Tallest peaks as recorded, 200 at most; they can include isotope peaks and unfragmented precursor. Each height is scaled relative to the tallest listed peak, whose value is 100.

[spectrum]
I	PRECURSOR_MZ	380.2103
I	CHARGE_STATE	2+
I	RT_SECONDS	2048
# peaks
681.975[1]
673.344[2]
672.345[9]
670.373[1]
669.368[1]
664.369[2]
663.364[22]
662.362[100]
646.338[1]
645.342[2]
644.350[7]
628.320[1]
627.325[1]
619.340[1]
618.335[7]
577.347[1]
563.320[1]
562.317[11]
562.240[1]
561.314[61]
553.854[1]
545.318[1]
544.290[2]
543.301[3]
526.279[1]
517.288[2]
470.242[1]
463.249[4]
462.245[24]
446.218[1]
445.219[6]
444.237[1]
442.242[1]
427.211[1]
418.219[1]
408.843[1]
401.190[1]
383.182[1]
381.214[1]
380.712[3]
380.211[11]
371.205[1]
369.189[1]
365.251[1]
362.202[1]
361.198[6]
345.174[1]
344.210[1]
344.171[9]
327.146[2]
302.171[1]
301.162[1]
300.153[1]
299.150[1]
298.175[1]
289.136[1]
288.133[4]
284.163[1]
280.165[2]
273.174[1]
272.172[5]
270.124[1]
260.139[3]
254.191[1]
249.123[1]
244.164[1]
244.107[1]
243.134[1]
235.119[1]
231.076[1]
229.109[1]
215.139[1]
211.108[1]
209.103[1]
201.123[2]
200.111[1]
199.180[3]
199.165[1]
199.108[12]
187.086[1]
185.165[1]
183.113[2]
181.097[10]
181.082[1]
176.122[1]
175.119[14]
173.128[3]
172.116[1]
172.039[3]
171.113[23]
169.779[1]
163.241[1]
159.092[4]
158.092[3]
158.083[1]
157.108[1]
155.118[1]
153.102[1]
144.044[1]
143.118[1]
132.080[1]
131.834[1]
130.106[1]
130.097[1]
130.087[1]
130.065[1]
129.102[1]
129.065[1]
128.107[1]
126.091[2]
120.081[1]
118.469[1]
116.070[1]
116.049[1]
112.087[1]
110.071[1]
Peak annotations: 175.12: y1 +R | 361.20: y2 +W | 462.25: y3 +T | 561.31: y4 +V | 662.36: y5 +T | 199.11: b2 +PT | 298.18: b3 +V | 157.11: y1-H2O | 158.09: y1-NH3 | 344.17: y2-NH3 | 444.24: y3-H2O | 445.22: y3-NH3 | 543.30: y4-H2O | 544.29: y4-NH3 | 644.35: y5-H2O | 181.10: b2-H2O | 280.17: b3-H2O | 171.11: a2 | 371.21: p-H2O²⁺ | 380.21: p²⁺ | 173.13: internal-TV-CO | 183.11: internal-TV-H2O | 201.12: internal-TV | 260.14: internal-TW-CO | 270.12: internal-TW-H2O | 288.13: internal-TW | 302.17: internal-TVT | 112.09: imm(R-NH3) | 159.09: imm(W) | 172.12: a2+i | 176.12: y1+i | 200.11: b2+i | 289.14: internal-TW+i | 345.17: y2-NH3+i | 362.20: y2+i | 380.71: p²⁺+i | 381.21: p²⁺+2i | 446.22: y3-NH3+i | 463.25: y3+i | 562.32: y4+i | 563.32: y4+2i | 663.36: y5+i | 664.37: y5+2i
First choice: PTVTWR - confident, 99%
Molecular formula: C35H54N10O9; Calculated monoisotopic mass: 758.4075 Da; Precursor error: -1.9 ppm; Intensity explained: 84%; Order not fixed by the main ion series: none

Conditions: This one is from Homo sapiens. Fragmentation was carried out by HCD.